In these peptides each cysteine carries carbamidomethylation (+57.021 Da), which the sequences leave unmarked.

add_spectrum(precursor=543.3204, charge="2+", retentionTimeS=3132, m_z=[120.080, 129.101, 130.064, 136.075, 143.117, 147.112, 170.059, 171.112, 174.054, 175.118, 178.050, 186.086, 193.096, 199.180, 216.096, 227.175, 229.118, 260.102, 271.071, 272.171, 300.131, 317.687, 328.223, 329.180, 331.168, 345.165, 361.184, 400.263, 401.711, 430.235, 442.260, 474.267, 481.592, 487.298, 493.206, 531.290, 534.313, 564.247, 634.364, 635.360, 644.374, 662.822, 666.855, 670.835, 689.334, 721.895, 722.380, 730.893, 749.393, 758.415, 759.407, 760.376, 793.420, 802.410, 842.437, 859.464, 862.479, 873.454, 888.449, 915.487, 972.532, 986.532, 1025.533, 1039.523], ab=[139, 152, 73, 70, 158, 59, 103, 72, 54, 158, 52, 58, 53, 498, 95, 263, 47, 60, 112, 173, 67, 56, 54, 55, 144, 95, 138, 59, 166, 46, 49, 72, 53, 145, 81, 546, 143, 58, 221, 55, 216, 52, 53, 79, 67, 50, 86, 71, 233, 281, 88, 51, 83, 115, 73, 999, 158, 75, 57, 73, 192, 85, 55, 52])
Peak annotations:
- 175.118: y1
- 361.184: y3
- 474.267: y4
- 531.290: y5
- 644.374: y6
- 758.415: y7
- 859.464: y8
- 430.235: y8++
- 227.175: b2
- 328.223: b3
- 442.260: b4
- 842.437: y8-NH3
- 199.180: a2
- 534.313: prec-H2O++
- 143.117: int. LG-CO
- 171.112: int. LG
- 216.096: int. TN
- 329.180: int. LTN
Peptide: LLTNLGLGER
Probability: 99%
Elemental formula: C47H84N14O15
Theoretical neutral mass: 1084.6241 Da
Precursor mass error: +2.0 ppm
Explained intensity: 48%
Bonds covered: 7 of 9
Protein: Zinc transporter ZIP10 (SLC39A10, Q9ULF5)
Residues: 85-94

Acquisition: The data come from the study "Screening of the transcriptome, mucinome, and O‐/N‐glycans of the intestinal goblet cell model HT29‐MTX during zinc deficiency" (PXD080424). Species sampled: Homo sapiens. The peptides result from digestion with trypsin. Data were collected with HCD fragmentation on Orbitrap Eclipse.